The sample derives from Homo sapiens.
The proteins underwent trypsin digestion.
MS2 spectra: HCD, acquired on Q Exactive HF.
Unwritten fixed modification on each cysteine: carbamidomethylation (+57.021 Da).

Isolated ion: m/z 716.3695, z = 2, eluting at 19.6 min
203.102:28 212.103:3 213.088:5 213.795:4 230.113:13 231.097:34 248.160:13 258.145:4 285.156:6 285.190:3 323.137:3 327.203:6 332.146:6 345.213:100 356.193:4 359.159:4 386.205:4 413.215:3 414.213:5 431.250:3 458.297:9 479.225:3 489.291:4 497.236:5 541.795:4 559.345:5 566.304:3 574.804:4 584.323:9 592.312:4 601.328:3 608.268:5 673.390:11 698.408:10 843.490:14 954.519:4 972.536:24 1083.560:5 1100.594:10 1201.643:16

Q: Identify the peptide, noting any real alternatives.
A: TETQEK[Acetyl]NTLPTK, probability 99%

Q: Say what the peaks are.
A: 248.160 is y2, 345.213 is y3, 458.297 is y4, 559.345 is y5, 673.390 is y6, 843.490 is y7, 972.536 is y8, 1100.594 is y9, 1201.643 is y10, 601.328 is y10++, 231.097 is b2, 332.146 is b3, 327.203 is y3-H2O, 954.519 is y8-H2O, 1083.560 is y9-NH3, 541.795 is y9-H2O++, 213.088 is b2-H2O, 203.102 is a2, 212.103 is internal-TQ-H2O, 230.113 is internal-TQ, 285.156 is internal-K[Acetyl]N, 359.159 is internal-ETQ, 386.205 is internal-K[Acetyl]NT

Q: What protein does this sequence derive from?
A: Thymosin beta-10 (TMSB10, P63313), residues 21 to 32.

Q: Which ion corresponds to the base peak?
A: You are looking at y3 at m/z 345.213, which corresponds to the last 3 residues (PTK), charge 1+.

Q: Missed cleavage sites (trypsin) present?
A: It has none.